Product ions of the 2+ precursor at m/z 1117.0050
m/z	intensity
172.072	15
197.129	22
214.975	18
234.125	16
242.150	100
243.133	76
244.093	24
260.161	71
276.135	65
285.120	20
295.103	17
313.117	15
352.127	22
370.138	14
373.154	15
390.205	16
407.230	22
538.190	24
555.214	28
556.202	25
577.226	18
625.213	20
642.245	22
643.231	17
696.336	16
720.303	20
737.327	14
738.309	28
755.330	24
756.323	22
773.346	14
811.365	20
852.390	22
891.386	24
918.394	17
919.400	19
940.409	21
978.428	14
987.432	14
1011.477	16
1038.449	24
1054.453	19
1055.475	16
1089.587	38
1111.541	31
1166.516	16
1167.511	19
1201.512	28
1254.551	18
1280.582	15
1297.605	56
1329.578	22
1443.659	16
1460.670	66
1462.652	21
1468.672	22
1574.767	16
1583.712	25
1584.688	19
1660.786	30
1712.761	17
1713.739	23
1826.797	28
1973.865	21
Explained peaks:
b2	172.07
y2-H2O	242.15
y2-NH3	243.13
internal-EN	244.09
y2	260.16
internal-FQ	276.14
b4-NH3	313.12
b5-NH3	370.14
y3-NH3	390.21
y3	407.23
b7-H2O	555.21
b7-NH3	556.20
b8-H2O	642.25
b8-NH3	643.23
b9-H2O	755.33
b9-NH3	756.32
b9	773.35
b10-H2O	918.39
b10-H2O M+1	919.40
b19-H2O²⁺	978.43
b19²⁺	987.43
y9	1111.54
y11-NH3	1280.58
y11	1297.61
y12-NH3	1443.66
y12	1460.67
b15	1468.67
b16	1583.71
y14	1660.79
b17	1712.76
b18	1826.80
b19	1973.87
Assignment: GNGTGGESIYGEKFADENFQL, firm
Modified residues: none; Elemental formula: C97H141N25O36; Calculated monoisotopic mass: 2231.9971 Da; Precursor error: -0.7 ppm; Cleavages seen: 10 of 20; Organism: Ectocarpus siliculosus; Neutral mass: 2231.995 Da; Stretches of unproven order: G1-N2, G3-E7, S8-I9, G11-E12, K13-A15, Q20-L21

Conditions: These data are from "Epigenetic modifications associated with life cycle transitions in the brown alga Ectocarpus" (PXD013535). Organism of origin: Ectocarpus siliculosus. Recorded for this sample: strain: Ec32; material: histones from isolated nuclei; extract: acid-extracted histones, SDS-PAGE gel band, protease digest. The sample was digested using trypsin. MS instrument: Q Exactive HF-X | fragmentation: HCD.